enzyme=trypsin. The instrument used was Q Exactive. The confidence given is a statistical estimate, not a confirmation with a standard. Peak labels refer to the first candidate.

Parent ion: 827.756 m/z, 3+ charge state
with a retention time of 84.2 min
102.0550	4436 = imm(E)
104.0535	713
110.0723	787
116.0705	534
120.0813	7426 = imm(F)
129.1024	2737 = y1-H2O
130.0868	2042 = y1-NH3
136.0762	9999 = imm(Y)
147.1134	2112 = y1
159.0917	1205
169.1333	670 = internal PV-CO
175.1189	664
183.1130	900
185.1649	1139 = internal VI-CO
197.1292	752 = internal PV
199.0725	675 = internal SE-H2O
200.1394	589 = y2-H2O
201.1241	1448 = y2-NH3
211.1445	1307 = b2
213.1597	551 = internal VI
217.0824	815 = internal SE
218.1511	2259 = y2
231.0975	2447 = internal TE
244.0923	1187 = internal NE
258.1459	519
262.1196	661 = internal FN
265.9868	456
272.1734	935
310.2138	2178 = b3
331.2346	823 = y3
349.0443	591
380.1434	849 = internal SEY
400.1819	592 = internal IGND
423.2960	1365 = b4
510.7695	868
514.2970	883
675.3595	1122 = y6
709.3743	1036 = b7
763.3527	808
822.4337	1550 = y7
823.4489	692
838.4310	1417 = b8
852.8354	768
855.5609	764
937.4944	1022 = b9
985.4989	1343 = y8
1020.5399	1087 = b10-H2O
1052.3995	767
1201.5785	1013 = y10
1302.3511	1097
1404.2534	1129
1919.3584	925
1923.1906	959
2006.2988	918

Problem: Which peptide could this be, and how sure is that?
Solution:
1) LPVIGNDEVTELSEYFNETIAK [firm, 99%]

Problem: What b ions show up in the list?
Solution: b2, b3, b4, b7, b8 and b9.

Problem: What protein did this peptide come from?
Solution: Methyl-accepting chemotaxis protein (HMPREF9195_00648, A0AA87THF8, Treponema medium), residues 336 to 357.